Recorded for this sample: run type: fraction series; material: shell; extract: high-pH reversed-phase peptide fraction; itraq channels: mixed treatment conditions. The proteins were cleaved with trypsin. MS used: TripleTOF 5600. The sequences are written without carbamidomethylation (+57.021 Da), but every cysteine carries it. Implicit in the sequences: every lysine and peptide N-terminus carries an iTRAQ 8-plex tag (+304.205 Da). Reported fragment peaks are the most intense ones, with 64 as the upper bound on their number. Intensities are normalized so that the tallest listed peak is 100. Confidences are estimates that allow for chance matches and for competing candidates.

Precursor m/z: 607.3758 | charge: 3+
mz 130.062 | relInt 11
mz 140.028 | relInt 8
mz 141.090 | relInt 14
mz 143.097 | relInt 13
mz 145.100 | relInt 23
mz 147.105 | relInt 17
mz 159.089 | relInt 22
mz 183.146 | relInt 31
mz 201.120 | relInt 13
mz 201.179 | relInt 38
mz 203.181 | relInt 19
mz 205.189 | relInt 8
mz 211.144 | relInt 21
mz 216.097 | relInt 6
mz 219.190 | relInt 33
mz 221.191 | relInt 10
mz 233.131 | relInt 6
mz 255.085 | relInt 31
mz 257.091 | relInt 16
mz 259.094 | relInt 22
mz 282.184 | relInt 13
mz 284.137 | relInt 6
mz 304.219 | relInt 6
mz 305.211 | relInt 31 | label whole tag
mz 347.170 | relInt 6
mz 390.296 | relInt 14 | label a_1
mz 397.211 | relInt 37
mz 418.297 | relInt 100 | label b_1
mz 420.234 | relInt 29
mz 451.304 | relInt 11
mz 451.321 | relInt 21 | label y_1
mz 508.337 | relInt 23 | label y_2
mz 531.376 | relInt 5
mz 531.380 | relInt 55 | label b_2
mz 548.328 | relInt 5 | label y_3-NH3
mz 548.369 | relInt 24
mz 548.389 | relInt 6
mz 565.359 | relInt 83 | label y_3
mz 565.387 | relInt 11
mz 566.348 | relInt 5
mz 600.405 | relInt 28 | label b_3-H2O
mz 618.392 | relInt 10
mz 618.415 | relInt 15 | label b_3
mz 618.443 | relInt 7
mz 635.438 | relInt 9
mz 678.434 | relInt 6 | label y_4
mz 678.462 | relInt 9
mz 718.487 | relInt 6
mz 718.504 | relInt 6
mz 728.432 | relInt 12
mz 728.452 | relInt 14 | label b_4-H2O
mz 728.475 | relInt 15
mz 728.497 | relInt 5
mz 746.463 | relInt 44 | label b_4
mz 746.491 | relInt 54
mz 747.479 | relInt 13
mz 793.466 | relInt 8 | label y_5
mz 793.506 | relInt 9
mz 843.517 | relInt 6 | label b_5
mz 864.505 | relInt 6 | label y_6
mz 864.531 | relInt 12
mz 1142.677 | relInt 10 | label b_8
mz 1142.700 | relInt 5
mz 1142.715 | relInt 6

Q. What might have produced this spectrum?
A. ILSQPLADIGGK [0.99]

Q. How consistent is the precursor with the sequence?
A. Compared with the calculated m/z (607.3749), the error amounts to +1.5 ppm.

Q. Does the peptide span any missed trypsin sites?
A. None present.

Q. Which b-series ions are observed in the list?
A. b1, b2, b3, b4, b5 and b8.